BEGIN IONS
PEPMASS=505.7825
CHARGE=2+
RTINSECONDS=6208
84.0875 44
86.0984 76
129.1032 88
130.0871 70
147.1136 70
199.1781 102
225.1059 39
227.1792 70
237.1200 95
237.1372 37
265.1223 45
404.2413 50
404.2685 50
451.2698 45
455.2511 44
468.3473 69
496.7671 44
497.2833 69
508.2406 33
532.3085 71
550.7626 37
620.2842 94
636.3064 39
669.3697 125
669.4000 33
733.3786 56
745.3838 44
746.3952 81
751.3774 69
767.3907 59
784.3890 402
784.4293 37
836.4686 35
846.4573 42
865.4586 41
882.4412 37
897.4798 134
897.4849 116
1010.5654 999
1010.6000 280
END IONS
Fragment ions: [(147.1136, "y(1)+ +K"), (532.3085, "y(5)+"), (669.3697, "y(6)+ +H"), (784.3890, "y(7)+ +D"), (897.4798, "y(8)+ +L"), (227.1792, "b(2)+ +LL"), (751.3774, "b(7)+"), (129.1032, "y(1)-H2O+"), (130.0871, "y(1)-NH3+"), (846.4573, "b(8)-H2O+"), (199.1781, "a(2)+"), (1010.5654, "p+"), (86.0984, "imm(L/I)")]
Candidates, best first:
#1 LLDHQGSLK	0.99
Chemical formula: C44H75N13O14
Theoretical neutral mass: 1009.5556 Da
Cleavages seen: 6 of 8
Observed mass: 1009.550 Da
Stretches of unproven order: Q5-S7

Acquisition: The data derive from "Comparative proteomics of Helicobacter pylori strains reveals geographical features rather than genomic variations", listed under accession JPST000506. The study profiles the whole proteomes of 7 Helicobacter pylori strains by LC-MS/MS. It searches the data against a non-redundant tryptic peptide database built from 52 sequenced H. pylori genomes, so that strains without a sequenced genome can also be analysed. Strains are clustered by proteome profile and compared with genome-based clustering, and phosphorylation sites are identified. Sample details: organism: Helicobacter pylori. Proteolysis: trypsin.